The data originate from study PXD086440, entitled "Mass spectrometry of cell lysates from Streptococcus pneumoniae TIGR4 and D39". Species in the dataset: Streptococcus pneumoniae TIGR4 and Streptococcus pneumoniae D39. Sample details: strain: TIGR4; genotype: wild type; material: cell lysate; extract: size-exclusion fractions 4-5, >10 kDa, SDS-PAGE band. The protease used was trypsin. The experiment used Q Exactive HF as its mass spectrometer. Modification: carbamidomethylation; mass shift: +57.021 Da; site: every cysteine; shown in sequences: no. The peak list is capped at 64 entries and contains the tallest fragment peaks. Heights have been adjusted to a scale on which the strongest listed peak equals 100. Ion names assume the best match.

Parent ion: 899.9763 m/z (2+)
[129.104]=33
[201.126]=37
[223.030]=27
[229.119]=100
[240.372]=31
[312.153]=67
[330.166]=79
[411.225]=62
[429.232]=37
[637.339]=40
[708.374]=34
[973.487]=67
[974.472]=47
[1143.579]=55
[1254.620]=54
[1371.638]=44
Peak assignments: y6 at 637.339, y7 +A at 708.374, y9 +HQ at 973.487, y11 +GL at 1143.579, b2 +VE at 229.119, b3 +T at 330.166, b4 +V at 429.232, y1-H2O at 129.104, y12-NH3 at 1254.620, b3-H2O at 312.153, b4-H2O at 411.225, a2 at 201.126
Potential peptides:
1. VETVVQGLHQAGTGFQK (probable, 90%)
Mods: none
Formula: C79H127N23O25
Calculated monoisotopic mass: 1797.9373 Da
Mass error: +0.4 ppm
Protein: Capsular polysaccharide biosynthesis protein (capD, A0A0H2ZRZ4)
Protein's organism: Streptococcus pneumoniae
Measured neutral mass: 1797.938 Da
Residues the ladder does not order: V1-E2, V5-Q6, G7-L8, H9-Q10, G12-K17